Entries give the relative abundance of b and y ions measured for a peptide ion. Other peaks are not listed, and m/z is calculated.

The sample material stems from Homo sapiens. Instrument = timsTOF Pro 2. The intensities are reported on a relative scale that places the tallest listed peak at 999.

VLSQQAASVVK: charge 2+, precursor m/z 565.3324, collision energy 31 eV
428.250, Intensität 410 b4+
503.319, Intensität 560 y5+
556.309, Intensität 539 b5+
574.356, Intensität 618 y6+
702.414, Intensität 661 y7+
830.473, Intensität 525 y8+
917.505, Intensität 999 y9+
1030.589, Intensität 776 y10+

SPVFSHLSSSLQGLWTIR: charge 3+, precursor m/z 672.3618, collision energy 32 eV
284.160, Intensität 269 b3+
288.203, Intensität 341 y2+
389.251, Intensität 292 y3+
437.251, Intensität 615 y7++
515.254, Intensität 514 b10++
571.796, Intensität 375 b11++
575.330, Intensität 471 y4+
580.825, Intensität 205 y10++
635.825, Intensität 419 b12++
655.320, Intensität 234 b6+
664.336, Intensität 297 b13++
680.883, Intensität 271 y12++
688.414, Intensität 320 y5+
745.436, Intensität 999 y6+
749.412, Intensität 176 y13++
768.404, Intensität 182 b7+
855.436, Intensität 231 b8+
873.494, Intensität 375 y7+
915.997, Intensität 199 y16++
942.468, Intensität 384 b9+
1029.500, Intensität 243 b10+
1142.584, Intensität 139 b11+
1160.642, Intensität 90 y10+
1247.674, Intensität 133 y11+
1327.664, Intensität 153 b13+

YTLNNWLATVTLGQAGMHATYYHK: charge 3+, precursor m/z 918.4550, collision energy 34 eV
447.235, Intensität 257 y3+
606.288, Intensität 692 b5+
682.314, Intensität 785 y12++
792.367, Intensität 378 b6+
838.914, Intensität 364 y15++
889.438, Intensität 128 y16++
905.452, Intensität 571 b7+
919.442, Intensität 328 y7+
924.957, Intensität 671 y17++
976.489, Intensität 571 b8+
981.499, Intensität 999 y18++
1074.538, Intensität 542 y19++
1077.536, Intensität 849 b9+
1107.504, Intensität 464 y9+
1131.560, Intensität 371 y20++
1178.541, Intensität 143 y10+
1188.581, Intensität 392 y21++
1245.123, Intensität 557 y22++
1363.621, Intensität 478 y12+

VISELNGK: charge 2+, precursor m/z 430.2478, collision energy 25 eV
318.177, Intensität 356 y3+
431.261, Intensität 276 y4+
560.304, Intensität 513 y5+
647.336, Intensität 999 y6+
760.420, Intensität 190 y7+

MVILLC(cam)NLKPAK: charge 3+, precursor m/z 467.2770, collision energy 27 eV
218.150, Intensität 710 y2+
315.203, Intensität 358 y3+
415.731, Intensität 615 y7++
443.298, Intensität 342 y4+
472.273, Intensität 710 y8++
528.815, Intensität 999 y9++
556.382, Intensität 363 y5+
670.425, Intensität 589 y6+
830.455, Intensität 405 y7+
943.539, Intensität 310 y8+
1056.623, Intensität 442 y9+

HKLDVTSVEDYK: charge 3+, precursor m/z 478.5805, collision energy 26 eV
310.176, Intensität 783 y2+
379.245, Intensität 210 b3+
421.201, Intensität 598 y7++
425.203, Intensität 413 y3+
494.272, Intensität 617 b4+
554.246, Intensität 462 y4+
593.341, Intensität 579 b5+
653.314, Intensität 542 y5+
694.388, Intensität 487 b6+
740.346, Intensität 999 y6+
781.420, Intensität 370 b7+
841.394, Intensität 617 y7+
880.489, Intensität 314 b8+